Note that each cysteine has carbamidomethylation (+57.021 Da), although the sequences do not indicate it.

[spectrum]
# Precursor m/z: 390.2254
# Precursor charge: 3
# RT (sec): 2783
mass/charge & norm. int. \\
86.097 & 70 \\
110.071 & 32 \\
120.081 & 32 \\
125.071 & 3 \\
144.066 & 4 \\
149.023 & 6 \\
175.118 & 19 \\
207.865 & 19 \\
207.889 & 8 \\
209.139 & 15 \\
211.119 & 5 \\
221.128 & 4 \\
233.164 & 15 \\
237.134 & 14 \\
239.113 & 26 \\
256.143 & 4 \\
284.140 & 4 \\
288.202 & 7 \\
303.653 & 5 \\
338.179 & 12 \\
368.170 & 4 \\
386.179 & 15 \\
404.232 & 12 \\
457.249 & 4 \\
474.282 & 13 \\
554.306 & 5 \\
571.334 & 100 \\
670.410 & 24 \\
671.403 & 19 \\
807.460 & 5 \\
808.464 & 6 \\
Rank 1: LFTHVPWLR, high, 99%
Chemical formula: C58H85N15O11
Monoisotopic mass: 1167.6553 Da
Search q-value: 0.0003
Organism: Amycolatopsis mediterranei
Peaks accounted for: {"86.097": "immonium L/I", "110.071": "immonium H", "120.081": "immonium F", "175.118": "y1", "209.139": "HV-CO internal", "211.119": "TH-CO internal", "233.164": "a2", "237.134": "HV internal", "239.113": "TH internal", "256.143": "PW-CO internal", "284.140": "PW internal", "288.202": "y2", "338.179": "THV internal", "368.170": "FTH-H2O internal", "386.179": "FTH internal", "404.232": "y6++", "474.282": "y3", "554.306": "y4-NH3", "571.334": "y4", "807.460": "y6"}

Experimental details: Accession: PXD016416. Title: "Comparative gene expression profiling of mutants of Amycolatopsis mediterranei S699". Species: Amycolatopsis mediterranei S699. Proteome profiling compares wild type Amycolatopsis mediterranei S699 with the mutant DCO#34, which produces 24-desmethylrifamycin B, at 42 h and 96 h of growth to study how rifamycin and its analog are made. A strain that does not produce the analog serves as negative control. Experimental condition: material: cells. Peptides were produced with trypsin as the protease. For these measurements the instrument was Q Exactive.